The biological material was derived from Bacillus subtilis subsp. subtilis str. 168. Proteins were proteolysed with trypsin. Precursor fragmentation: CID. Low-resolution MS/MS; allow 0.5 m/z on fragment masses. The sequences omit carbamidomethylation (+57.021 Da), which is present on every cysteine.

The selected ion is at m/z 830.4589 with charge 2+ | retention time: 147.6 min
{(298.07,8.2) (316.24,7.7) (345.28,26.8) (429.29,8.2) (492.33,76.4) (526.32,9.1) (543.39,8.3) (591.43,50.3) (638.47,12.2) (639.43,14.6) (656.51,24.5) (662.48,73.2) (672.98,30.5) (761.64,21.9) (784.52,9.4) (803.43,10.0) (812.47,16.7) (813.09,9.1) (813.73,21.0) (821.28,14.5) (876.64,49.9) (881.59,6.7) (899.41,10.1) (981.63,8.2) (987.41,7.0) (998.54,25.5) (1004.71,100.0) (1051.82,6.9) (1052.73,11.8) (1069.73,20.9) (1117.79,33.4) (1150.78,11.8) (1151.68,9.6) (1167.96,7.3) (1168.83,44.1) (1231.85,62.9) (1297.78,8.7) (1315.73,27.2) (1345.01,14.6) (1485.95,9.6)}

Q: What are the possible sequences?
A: DSIINLQDVAVFGLR 99%

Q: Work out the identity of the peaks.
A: {"b3": 316.24, "y3": 345.28, "b4": 429.29, "y4": 492.33, "b5-NH3": 526.32, "b5": 543.39, "y5": 591.43, "b6-H2O": 638.47, "b6-NH3": 639.43, "b6": 656.51, "y6": 662.48, "y12^2": 672.98, "y7": 761.64, "b7": 784.52, "y8": 876.64, "b8-H2O": 881.59, "b8": 899.41, "b9-NH3": 981.63, "b9": 998.54, "y9": 1004.71, "b10-H2O": 1051.82, "b10-NH3": 1052.73, "b10": 1069.73, "y10": 1117.79, "b11-H2O": 1150.78, "b11": 1168.83, "y11": 1231.85, "b12-H2O": 1297.78, "b12": 1315.73, "y12": 1345.01, "b14": 1485.95}

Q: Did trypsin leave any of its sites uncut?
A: It has none.